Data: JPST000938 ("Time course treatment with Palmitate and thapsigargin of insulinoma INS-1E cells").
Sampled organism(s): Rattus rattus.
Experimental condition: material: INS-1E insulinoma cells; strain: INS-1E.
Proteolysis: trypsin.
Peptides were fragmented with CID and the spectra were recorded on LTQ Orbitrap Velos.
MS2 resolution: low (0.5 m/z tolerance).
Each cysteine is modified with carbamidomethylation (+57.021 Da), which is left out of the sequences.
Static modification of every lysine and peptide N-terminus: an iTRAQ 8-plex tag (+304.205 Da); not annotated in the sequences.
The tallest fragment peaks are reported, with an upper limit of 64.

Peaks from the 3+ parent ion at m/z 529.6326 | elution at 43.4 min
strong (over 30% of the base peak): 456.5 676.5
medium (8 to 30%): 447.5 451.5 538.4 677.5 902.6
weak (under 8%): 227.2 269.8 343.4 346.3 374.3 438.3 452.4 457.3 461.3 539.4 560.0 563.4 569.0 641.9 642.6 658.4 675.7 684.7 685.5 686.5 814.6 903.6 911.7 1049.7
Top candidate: EEIPEFSK
Est. probability: 0.99
Calculated monoisotopic mass: 1585.8813 Da
Intensity explained: 91%
Backbone bonds with an ion: 6 of 7
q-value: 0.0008
Neutral mass: 1585.876 Da
Stretches of unproven order: E1-E2
Fragment assignments:
343.4: y(3)²⁺
447.5: y(5)-H2O²⁺
451.5: y(1)
452.4: y(1)+i
456.5: y(5)²⁺
538.4: y(2)
539.4: y(2)+i
560.0: b(7)-H2O²⁺
563.4: b(2)
676.5: b(3)
677.5: b(3)+i
685.5: y(3)
686.5: y(3)+i
814.6: y(4)
902.6: b(5)
903.6: b(5)+i
911.7: y(5)
1049.7: b(6)